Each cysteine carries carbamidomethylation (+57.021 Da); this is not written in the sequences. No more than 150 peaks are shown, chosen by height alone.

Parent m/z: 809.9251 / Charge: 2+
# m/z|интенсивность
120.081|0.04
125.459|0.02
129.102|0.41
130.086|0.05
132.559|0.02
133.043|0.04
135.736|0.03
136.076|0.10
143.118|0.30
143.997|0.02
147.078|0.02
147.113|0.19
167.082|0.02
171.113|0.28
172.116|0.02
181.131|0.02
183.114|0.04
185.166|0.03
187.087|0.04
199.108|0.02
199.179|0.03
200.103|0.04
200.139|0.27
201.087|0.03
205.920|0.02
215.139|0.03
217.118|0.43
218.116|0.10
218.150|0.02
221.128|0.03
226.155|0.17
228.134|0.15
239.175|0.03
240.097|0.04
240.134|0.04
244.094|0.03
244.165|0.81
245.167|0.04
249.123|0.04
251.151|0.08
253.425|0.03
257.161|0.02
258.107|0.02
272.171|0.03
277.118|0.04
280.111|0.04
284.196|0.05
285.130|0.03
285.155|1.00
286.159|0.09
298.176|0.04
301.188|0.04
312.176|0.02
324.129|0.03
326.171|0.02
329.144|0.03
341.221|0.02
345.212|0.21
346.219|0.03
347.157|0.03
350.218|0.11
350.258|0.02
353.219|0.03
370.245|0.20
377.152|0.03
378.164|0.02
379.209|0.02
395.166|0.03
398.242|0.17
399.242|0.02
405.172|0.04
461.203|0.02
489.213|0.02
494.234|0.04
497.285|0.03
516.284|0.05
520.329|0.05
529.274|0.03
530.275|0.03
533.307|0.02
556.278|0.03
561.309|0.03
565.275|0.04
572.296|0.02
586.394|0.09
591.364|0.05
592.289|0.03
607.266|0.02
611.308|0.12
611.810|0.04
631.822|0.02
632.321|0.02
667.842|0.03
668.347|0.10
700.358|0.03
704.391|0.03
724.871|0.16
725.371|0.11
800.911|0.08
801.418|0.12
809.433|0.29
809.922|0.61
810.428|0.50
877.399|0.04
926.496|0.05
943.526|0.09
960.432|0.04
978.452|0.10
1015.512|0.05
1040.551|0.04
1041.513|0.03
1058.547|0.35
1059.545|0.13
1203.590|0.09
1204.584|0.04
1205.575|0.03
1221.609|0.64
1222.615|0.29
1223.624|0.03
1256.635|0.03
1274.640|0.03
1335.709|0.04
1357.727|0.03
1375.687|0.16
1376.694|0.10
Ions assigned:
ion	m/z
y1 +K	147.11
y2 +P	244.17
y3 +T	345.21
y5 +KL	586.39
y8 +QND	943.53
y9 +D	1058.55
y10 +Y	1221.61
y10++	611.31
y11++ +I	667.84
y12++ +N	724.87
b2 +GL	171.11
b3 +N	285.16
b4 +I	398.24
b5 +Y	561.31
b11	1274.64
b12 +T	1375.69
y1-H2O	129.10
y1-NH3	130.09
y2-H2O	226.16
y8-NH3	926.50
y9-NH3	1041.51
y10-H2O	1203.59
b11-H2O	1256.64
a2	143.12
a3	257.16
a4	370.25
a5	533.31
precursor-H2O++	800.91
precursor-NH3++	801.42
precursor++	809.92
int(TP)	199.11
int(LN-CO)	200.14
int(LT)	215.14
int(LN)	228.13
int(DQ)	244.09
int(LNI)	341.22
immonium Y	136.08
b2 isotope	172.12
y2 isotope	245.17
b3 isotope	286.16
y3 isotope	346.22
b4 isotope	399.24
y10++ isotope	611.81
y12++ isotope	725.37
precursor++ isotope	810.43
y9 isotope	1059.55
y10-H2O isotope	1204.58
y10 isotope	1222.62
y10 2nd isotope	1223.62
b12 isotope	1376.69
Call: GLNIYDQNDKLTPK
Reliability: 99%
Lower-ranked matches: nothing close
PTMs: none
Formula: C71H115N19O24
Monoisotopic mass: 1617.8362 Da
Mass error: -0.4 ppm
Matched intensity: 72%
Taxon: Nematostella vectensis
Neutral mass: 1617.836 Da
Peptide ends: one end was not made by the enzyme
Order not shown by the fragments: G1-L2, Q7-D9, K10-L11

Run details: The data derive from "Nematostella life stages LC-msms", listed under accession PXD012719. Taxonomy: Nematostella vectensis. Proteolysis was carried out with trypsin. Instrument: Q Exactive (fragmentation by HCD).